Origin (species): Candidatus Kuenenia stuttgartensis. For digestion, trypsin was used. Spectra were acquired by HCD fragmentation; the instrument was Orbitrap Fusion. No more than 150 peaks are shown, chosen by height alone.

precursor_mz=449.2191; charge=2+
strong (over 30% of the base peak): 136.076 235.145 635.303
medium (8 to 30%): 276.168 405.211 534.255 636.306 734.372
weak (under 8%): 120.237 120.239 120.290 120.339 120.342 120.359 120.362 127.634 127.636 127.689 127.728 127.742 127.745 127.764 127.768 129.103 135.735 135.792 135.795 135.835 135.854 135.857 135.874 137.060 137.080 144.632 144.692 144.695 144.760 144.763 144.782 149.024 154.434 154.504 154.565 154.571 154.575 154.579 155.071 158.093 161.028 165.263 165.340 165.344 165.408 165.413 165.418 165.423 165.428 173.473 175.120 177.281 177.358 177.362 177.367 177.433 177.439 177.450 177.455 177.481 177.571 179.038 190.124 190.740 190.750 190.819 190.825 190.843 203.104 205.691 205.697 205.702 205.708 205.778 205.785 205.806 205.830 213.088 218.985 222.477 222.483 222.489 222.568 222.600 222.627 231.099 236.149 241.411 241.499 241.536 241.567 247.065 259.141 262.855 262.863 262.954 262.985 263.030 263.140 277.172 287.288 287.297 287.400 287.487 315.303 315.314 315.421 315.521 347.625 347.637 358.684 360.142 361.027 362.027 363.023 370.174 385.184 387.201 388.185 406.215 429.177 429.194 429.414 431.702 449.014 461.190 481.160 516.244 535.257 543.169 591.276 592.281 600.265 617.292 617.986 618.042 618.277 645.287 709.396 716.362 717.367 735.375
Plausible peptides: {"YVTEETR": 0.99}
Mods: none | Chemical formula: C38H60N10O15 | Intensity explained: 72% | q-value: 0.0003 | From protein: DNA-directed RNA polymerase subunit alpha (rpoA, Q1Q168) | Residues: 183-189 | Species: Kuenenia stuttgartiensis | Observed mass: 896.424 Da | Residues the ladder does not order: none
Fragment assignments:
y(1)	175.120
y(2)	276.168
y(3)	405.211
y(4)	534.255
y(5)	635.303
y(6)	734.372
b(2)	263.140
y(1)-17	158.093
y(2)-17	259.141
y(3)-18	387.201
y(3)-17	388.185
y(4)-18	516.244
y(5)-18	617.292
y(5)-17	618.277
y(6)-18	716.362
y(6)-18^2+	358.684
a(2)	235.145
TE-28 internal	203.104
TE-18 internal	213.088
TE internal	231.099
TEE internal	360.142
TEET internal	461.190
imm. Y	136.076
imm. Y iso1	137.080
a(2) iso1	236.149
y(2) iso1	277.172
y(3) iso1	406.215
y(4) iso1	535.257
y(5) iso1	636.306
y(6)-18 iso1	717.367
y(6) iso1	735.375